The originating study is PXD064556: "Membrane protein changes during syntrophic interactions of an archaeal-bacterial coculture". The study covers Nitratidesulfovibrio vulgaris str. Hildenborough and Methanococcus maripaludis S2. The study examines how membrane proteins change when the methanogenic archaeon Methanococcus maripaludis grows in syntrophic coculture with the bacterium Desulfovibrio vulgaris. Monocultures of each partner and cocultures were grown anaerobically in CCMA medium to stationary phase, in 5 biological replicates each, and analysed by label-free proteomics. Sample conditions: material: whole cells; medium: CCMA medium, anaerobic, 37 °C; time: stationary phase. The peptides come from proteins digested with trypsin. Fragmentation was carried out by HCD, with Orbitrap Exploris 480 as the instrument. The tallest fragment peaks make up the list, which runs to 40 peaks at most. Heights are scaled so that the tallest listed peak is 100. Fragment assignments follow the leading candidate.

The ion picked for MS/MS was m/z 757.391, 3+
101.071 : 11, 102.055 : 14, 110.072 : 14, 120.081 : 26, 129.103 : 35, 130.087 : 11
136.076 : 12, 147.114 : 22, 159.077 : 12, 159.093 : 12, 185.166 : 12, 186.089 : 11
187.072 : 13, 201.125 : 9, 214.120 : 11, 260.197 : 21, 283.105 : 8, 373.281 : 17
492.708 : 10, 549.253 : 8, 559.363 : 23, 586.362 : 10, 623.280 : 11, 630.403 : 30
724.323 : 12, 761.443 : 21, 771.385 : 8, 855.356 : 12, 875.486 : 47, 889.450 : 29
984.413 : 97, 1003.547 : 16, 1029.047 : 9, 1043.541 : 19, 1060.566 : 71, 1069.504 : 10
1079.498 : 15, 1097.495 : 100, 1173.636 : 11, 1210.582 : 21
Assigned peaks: [(147.114, "y1"), (260.197, "y2"), (373.281, "y3"), (559.363, "y4"), (630.403, "y5"), (761.443, "y6"), (875.486, "y7"), (1003.547, "y8"), (1060.566, "y9"), (187.072, "b2"), (623.280, "b6"), (724.323, "b7"), (984.413, "b9"), (492.708, "b9^2"), (1097.495, "b10"), (549.253, "b10^2"), (1210.582, "b11"), (129.103, "y1-H2O"), (130.087, "y1-NH3"), (1043.541, "y9-NH3"), (1079.498, "b10-H2O"), (159.077, "a2"), (1069.504, "a10"), (186.089, "internal-GQ"), (101.071, "immonium Q"), (102.055, "immonium E"), (110.072, "immonium H"), (159.093, "immonium W")]
Possible identities:
  DAEGLHTMELLGQNMAWILK, probability 0.65
  DAEGLHTMELLGQNMAWLLK, probability 0.25
Leucine and isoleucine cannot be told apart here.
Precursor neutral mass: 2269.151 Da